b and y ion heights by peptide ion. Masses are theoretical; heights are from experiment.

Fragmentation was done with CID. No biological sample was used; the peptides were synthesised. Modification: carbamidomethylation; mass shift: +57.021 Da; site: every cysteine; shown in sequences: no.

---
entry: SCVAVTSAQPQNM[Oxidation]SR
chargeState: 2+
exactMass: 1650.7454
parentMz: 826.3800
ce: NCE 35
mass_to_charge: [347.1384, 409.1864, 418.1755, 517.2439, 523.2293, 618.2916, 651.2879, 653.3145, 702.8486, 705.3236, 748.3406, 776.3607, 876.3992, 904.4193, 947.4363, 1034.4684, 1129.5306, 1135.5160, 1234.5845, 1243.5736, 1305.6216, 1390.6090, 1477.6410]
height: [2, 2, 5, 8, 4, 6, 2, 2, 2, 4, 100, 16, 29, 39, 13, 17, 2, 27, 6, 1, 4, 2, 2]
annotation: ["b_3", "y_3", "b_4", "b_5", "y_4", "b_6", "y_5", "y_12^2", "y_13^2", "b_7", "y_6", "b_8", "y_7", "b_9", "y_8", "y_9", "b_11", "y_10", "y_11", "b_12", "y_12", "b_13", "b_14"]

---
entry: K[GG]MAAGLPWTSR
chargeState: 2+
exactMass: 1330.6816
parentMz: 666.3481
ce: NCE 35
mass_to_charge: [262.1510, 363.1987, 374.1856, 408.7218, 445.2228, 516.2599, 545.2791, 549.2780, 573.2814, 646.3307, 686.3654, 759.4148, 783.4182, 816.4363, 887.4734, 958.5105, 969.4975, 1070.5452, 1089.5510, 1157.5771]
height: [3, 5, 20, 1, 28, 24, 1, 4, 8, 100, 59, 11, 3, 45, 46, 72, 5, 4, 6, 2]
annotation: ["y_2", "y_3", "b_2", "y_7^2", "b_3", "b_4", "y_10^2", "y_4", "b_5", "y_5", "b_6", "y_6", "b_7", "y_7", "y_8", "y_9", "b_8", "b_9", "y_10", "b_10"]

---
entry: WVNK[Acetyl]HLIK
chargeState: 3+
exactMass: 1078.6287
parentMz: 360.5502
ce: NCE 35
mass_to_charge: [130.6021, 147.1128, 255.6736, 260.1969, 285.6554, 286.1550, 340.7263, 373.2809, 397.7478, 400.1979, 410.7269, 447.2820, 467.2689, 510.3398, 680.4454, 794.4883]
height: [5, 7, 2, 5, 1, 5, 10, 8, 48, 1, 2, 100, 3, 4, 3, 1]
annotation: ["y_2^2", "y_1", "y_4^2", "y_2", "b_4^2", "b_2", "y_5^2", "y_3", "y_6^2", "b_3", "b_6^2", "y_7^2", "b_7^2", "y_4", "y_5", "y_6"]

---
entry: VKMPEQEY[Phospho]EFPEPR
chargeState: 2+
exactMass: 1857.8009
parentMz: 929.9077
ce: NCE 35
mass_to_charge: [272.1717, 359.2112, 401.2143, 498.2671, 585.3065, 637.7581, 645.3355, 702.2794, 713.3651, 750.8058, 774.3781, 816.3260, 842.4077, 880.3735, 1017.4077, 1085.4374, 1146.4503, 1214.4799, 1274.5089, 1361.5483, 1403.5515, 1500.6042, 1587.6437, 1631.6448]
height: [29, 30, 4, 55, 6, 2, 54, 3, 4, 82, 12, 79, 7, 39, 22, 3, 11, 20, 1, 25, 6, 100, 31, 19]
annotation: ["y_2", "b_3", "y_3", "y_4", "b_5", "y_9^2", "y_5", "y_10^2", "b_6", "y_11^2", "y_6", "y_12^2", "b_7", "y_13^2", "y_7", "b_8", "y_8", "b_9", "y_9", "b_10", "y_10", "y_11", "b_12", "y_12"]

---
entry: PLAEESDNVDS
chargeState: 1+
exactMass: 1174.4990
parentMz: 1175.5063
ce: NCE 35
mass_to_charge: [411.2238, 540.2664, 627.2985, 636.2471, 742.3254, 765.2897, 856.3683, 894.3323, 955.4367, 965.3694, 1070.4636, 1078.4535]
height: [6, 14, 7, 3, 35, 2, 18, 4, 100, 6, 89, 2]
annotation: ["b_4", "b_5", "b_6", "y_6", "b_7", "y_7", "b_8", "y_8", "b_9", "y_9", "b_10", "y_10"]

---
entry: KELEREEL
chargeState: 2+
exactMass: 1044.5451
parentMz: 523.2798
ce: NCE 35
mass_to_charge: [258.1448, 371.2289, 393.2112, 394.7111, 457.7325, 500.2715, 546.2882, 656.3726, 675.3308, 785.4152, 788.4149, 914.4578, 917.4575]
height: [6, 6, 7, 1, 43, 12, 15, 4, 22, 7, 90, 2, 100]
annotation: ["b_2", "b_3", "b_6^2", "y_6^2", "b_7^2", "b_4", "y_4", "b_5", "y_5", "b_6", "y_6", "b_7", "y_7"]

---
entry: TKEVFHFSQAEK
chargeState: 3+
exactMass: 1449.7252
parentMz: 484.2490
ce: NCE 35
mass_to_charge: [147.1128, 230.1499, 347.1925, 359.1925, 371.6978, 423.7089, 445.2320, 458.2609, 475.2511, 497.2431, 546.7773, 552.7773, 562.2831, 588.2958, 605.3293, 611.2986, 652.8171, 675.3461, 709.3515, 742.3882, 846.4105]
height: [1, 7, 2, 4, 14, 10, 7, 2, 5, 9, 8, 2, 14, 4, 3, 100, 13, 8, 18, 3, 3]
annotation: ["y_1", "b_2", "y_3", "b_3", "b_6^2", "y_7^2", "b_7^2", "b_4", "y_4", "y_8^2", "y_9^2", "b_9^2", "y_5", "b_10^2", "b_5", "y_10^2", "b_11^2", "y_11^2", "y_6", "b_6", "y_7"]

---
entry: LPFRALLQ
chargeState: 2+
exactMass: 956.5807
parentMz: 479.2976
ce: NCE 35
mass_to_charge: [147.0764, 211.1441, 260.1605, 349.7210, 358.2125, 373.2445, 374.2292, 406.2631, 422.7556, 444.2816, 514.3137, 585.3508, 600.3828, 698.4348, 747.4512, 811.5189, 844.5040]
height: [5, 9, 9, 7, 3, 2, 3, 23, 100, 2, 3, 7, 3, 28, 16, 48, 7]
annotation: ["y_1", "b_2", "y_2", "b_6^2", "b_3", "y_3", "y_6^2", "b_7^2", "y_7^2", "y_4", "b_4", "b_5", "y_5", "b_6", "y_6", "b_7", "y_7"]

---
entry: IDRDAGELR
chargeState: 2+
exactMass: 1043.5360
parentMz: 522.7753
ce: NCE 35
mass_to_charge: [175.1190, 229.1183, 288.2030, 379.1774, 385.2194, 408.7198, 466.2332, 474.2671, 500.2463, 545.3042, 571.2834, 628.3049, 660.3311, 757.3475, 870.4316]
height: [8, 2, 98, 2, 4, 80, 4, 3, 32, 31, 1, 5, 8, 100, 11]
annotation: ["y_1", "b_2", "y_2", "b_7^2", "b_3", "y_7^2", "y_8^2", "y_4", "b_4", "y_5", "b_5", "b_6", "y_6", "b_7", "b_8"]

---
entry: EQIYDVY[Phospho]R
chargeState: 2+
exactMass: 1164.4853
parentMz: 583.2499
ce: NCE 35
mass_to_charge: [175.1190, 258.1085, 371.1925, 398.1573, 418.1486, 454.6993, 517.2170, 534.2559, 632.2440, 649.2828, 748.3512, 795.3073, 908.3914, 991.3809]
height: [3, 6, 6, 2, 52, 19, 35, 8, 95, 2, 3, 100, 26, 2]
annotation: ["y_1", "b_2", "b_3", "y_5^2", "y_2", "y_6^2", "y_3", "b_4", "y_4", "b_5", "b_6", "y_5", "y_6", "b_7"]

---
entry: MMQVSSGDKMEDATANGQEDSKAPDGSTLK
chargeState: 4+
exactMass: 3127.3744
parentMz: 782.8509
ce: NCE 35
mass_to_charge: [260.1969, 263.0883, 359.1925, 391.1468, 458.7585, 482.7150, 490.2152, 502.2746, 505.2980, 516.2496, 539.9286, 548.2352, 559.7880, 573.6112, 577.2473, 597.2903, 612.7565, 620.3250, 624.3093, 635.6326, 664.2793, 670.2700, 678.6468, 688.3386, 705.7885, 716.8494, 717.3777, 721.3008, 722.3270, 756.3124, 765.0253, 773.8708, 788.4149, 791.8309, 803.3676, 804.6752, 809.3893, 822.3748, 836.3277, 848.8524, 851.3854, 859.9132, 875.3685, 877.3632, 880.3961, 895.4318, 913.4189, 916.5098, 923.3863, 952.9453, 957.0688, 964.4227, 994.7635, 999.7852, 1003.5419, 1005.9137, 1017.4666, 1063.4272, 1095.4631, 1170.9907, 1206.5093, 1224.5057, 1339.5327, 1410.5698]
height: [1, 3, 4, 11, 1, 2, 9, 7, 6, 1, 1, 1, 4, 5, 4, 3, 9, 5, 2, 3, 3, 15, 2, 6, 19, 14, 42, 5, 3, 20, 19, 69, 3, 2, 3, 5, 58, 25, 4, 4, 24, 60, 22, 2, 100, 19, 45, 3, 2, 39, 92, 4, 4, 19, 3, 2, 12, 3, 4, 2, 5, 3, 2, 2]
annotation: ["y_2", "b_2", "y_7^2", "b_3", "y_9^2", "b_9^2", "b_4", "y_10^2", "y_5", "y_15^3", "y_16^3", "b_10^2", "y_11^2", "y_17^3", "b_5", "y_18^3", "b_11^2", "y_6", "y_12^2", "y_19^3", "b_6", "b_12^2", "y_20^3", "y_13^2", "b_13^2", "y_14^2", "y_7", "b_7", "y_21^3", "b_14^2", "y_22^3", "y_15^2", "y_8", "b_15^2", "y_23^3", "b_23^3", "y_16^2", "y_24^3", "b_8", "b_16^2", "y_25^3", "y_17^2", "b_25^3", "b_17^2", "y_26^3", "y_18^2", "y_27^3", "y_9", "b_27^3", "y_19^2", "b_28^3", "b_9", "b_29^3", "y_29^3", "y_10", "b_19^2", "y_20^2", "b_20^2", "b_10", "b_22^2", "b_23^2", "b_11", "b_12", "b_13"]

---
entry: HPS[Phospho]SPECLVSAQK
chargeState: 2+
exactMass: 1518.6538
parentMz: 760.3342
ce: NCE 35
mass_to_charge: [235.1190, 275.1714, 323.2001, 346.2085, 358.1260, 402.1173, 433.2405, 438.1413, 489.1494, 494.6833, 516.2631, 532.3090, 544.2175, 586.2021, 587.7336, 623.2521, 643.2783, 645.3930, 687.2814, 691.8047, 715.2447, 805.4236, 875.2753, 934.4662, 988.3594, 1031.5190, 1087.4279, 1118.5510, 1174.4598, 1245.4969, 1285.5494, 1373.5555, 1382.6022]
height: [71, 3, 1, 4, 1, 2, 28, 17, 5, 1, 2, 9, 2, 3, 3, 1, 53, 12, 5, 79, 7, 13, 4, 4, 6, 21, 17, 35, 2, 5, 100, 4, 3]
annotation: ["b_2", "y_2", "y_6^2", "y_3", "b_6^2", "b_3", "y_4", "b_7^2", "b_4", "b_8^2", "y_9^2", "y_5", "b_9^2", "b_5", "b_10^2", "b_11^2", "y_11^2", "y_6", "b_12^2", "y_12^2", "b_6", "y_7", "b_7", "y_8", "b_8", "y_9", "b_9", "y_10", "b_10", "b_11", "y_11", "b_12", "y_12"]

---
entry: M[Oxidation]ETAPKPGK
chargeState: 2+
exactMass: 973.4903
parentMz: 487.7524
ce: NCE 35
mass_to_charge: [147.1128, 204.1343, 277.0853, 299.1896, 301.1870, 349.7134, 378.1329, 386.1889, 414.2347, 429.2820, 449.1701, 526.3348, 597.3719, 674.3178, 698.4196, 827.4622, 828.3920]
height: [6, 6, 64, 6, 76, 12, 27, 3, 9, 15, 36, 100, 67, 12, 100, 3, 6]
annotation: ["y_1", "y_2", "b_2", "y_6^2", "y_3", "y_7^2", "b_3", "b_7^2", "y_8^2", "y_4", "b_4", "y_5", "y_6", "b_6", "y_7", "y_8", "b_8"]

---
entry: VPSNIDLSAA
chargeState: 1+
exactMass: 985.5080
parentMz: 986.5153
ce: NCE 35
mass_to_charge: [398.2034, 476.2351, 511.2875, 589.3192, 626.3144, 703.3621, 739.3985, 790.3941, 826.4305, 887.4469, 897.4677]
height: [6, 4, 21, 2, 54, 3, 59, 8, 31, 18, 100]
annotation: ["b_4", "y_5", "b_5", "y_6", "b_6", "y_7", "b_7", "y_8", "b_8", "y_9", "b_9"]